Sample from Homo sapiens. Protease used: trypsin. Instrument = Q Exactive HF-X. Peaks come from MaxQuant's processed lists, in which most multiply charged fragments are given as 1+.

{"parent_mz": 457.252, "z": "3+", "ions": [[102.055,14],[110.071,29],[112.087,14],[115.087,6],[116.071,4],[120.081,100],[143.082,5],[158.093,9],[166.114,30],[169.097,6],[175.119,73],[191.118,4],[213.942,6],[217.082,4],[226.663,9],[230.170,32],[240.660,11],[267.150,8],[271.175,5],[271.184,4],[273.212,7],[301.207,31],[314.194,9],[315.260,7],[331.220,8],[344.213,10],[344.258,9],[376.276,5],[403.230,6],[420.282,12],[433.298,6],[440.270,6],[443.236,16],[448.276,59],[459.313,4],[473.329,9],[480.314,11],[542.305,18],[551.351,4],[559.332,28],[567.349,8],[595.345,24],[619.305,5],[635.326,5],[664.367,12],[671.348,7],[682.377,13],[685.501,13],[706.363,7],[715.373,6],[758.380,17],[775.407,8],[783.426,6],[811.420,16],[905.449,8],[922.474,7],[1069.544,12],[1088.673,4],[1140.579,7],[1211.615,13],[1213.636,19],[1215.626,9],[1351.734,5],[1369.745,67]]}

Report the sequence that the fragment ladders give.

With a charge of 3+, the precursor at m/z 457.252 amounts to 1368.734 Da as a neutral molecule.

Reading from the C-terminal end, the y series starts at water plus a proton (19.018):
y1 175.119: +156.101 = R
y2 331.220: +156.101 = R
y4 559.332: +228.112 = a gap, perhaps D + L/I, or E + V, or M + P
y6 775.407: +216.075 = a gap, perhaps D + T, or E + S
y7 922.474: +147.067 = F
y8 1069.544: +147.070 = F
Between the last y ion and the whole peptide (MH+): 300.20 = A with the terminal +229.16

The b series is read from the N-terminus and starts from a proton (1.007):
b1 301.207: +300.200 = A with the terminal +229.16
b2 448.276: +147.069 = F
b3 595.345: +147.069 = F
b4 682.377: +87.032 = S
b5 811.420: +129.043 = E

From these steps alone: [+229.1629]-AFFSE[228.112 Da]RR.

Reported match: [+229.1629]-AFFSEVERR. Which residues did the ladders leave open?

The gap of 228.112 is VE, calculated 228.111.
Total: 1368.735 Da calculated, 1368.734 Da from the precursor.

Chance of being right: 99%
Fragment ions: 102.06: immonium E, 112.09: immonium R-NH3, 120.08: immonium F, 158.09: y1-NH3+, 166.11: y2++, 175.12: y1+, 217.08: int SE, 230.17: whole tag, 273.21: a1+, 301.21: b1+, 314.19: y2-NH3+, 331.22: y2+, 420.28: a2+, 443.24: y3-NH3+, 448.28: b2+, 542.31: y4-NH3+, 559.33: y4+, 567.35: a3+, 595.35: b3+, 664.37: b4-H2O+, 671.35: y5-NH3+, 682.38: b4+, 758.38: y6-NH3+, 775.41: y6+, 783.43: a5+, 811.42: b5+, 905.45: y7-NH3+, 922.47: y7+, 1069.54: y8+, 1369.75: precursor+